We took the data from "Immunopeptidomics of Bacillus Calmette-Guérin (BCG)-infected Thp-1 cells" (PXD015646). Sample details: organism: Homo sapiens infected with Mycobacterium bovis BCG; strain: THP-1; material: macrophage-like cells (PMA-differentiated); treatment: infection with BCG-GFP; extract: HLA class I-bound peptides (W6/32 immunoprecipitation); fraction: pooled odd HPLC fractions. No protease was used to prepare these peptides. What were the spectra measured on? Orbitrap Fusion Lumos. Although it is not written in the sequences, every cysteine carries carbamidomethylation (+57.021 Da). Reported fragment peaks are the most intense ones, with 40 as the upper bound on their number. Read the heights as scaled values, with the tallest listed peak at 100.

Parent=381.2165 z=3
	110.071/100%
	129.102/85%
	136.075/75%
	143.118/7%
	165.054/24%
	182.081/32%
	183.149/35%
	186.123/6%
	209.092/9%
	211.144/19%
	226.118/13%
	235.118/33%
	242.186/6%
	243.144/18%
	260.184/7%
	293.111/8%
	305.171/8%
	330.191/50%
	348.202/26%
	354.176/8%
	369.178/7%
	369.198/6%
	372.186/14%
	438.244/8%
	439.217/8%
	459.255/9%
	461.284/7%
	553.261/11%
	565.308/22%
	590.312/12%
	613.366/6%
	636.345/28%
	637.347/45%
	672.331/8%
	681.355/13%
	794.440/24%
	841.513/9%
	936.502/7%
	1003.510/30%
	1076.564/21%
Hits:
  HPILKNKEY (99%)
Modified residues: none
Elemental formula: C53H84N14O14
Precursor error: -1.3 ppm
Matched intensity: 56%
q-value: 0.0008
Marked peaks: 110.071 is imm(H) | 136.075 is imm(Y) | 182.081 is y(1) | 183.149 is int. PI-CO | 211.144 is int. PI | 235.118 is b(2) | 242.186 is int. LK | 243.144 is int. KN | 293.111 is y(2)-H2O | 330.191 is b(3)-H2O | 348.202 is b(3) | 354.176 is int. NKE-H2O | 372.186 is int. NKE | 439.217 is y(3) | 461.284 is b(4) | 553.261 is y(4) | 681.355 is y(5) | 794.440 is y(6)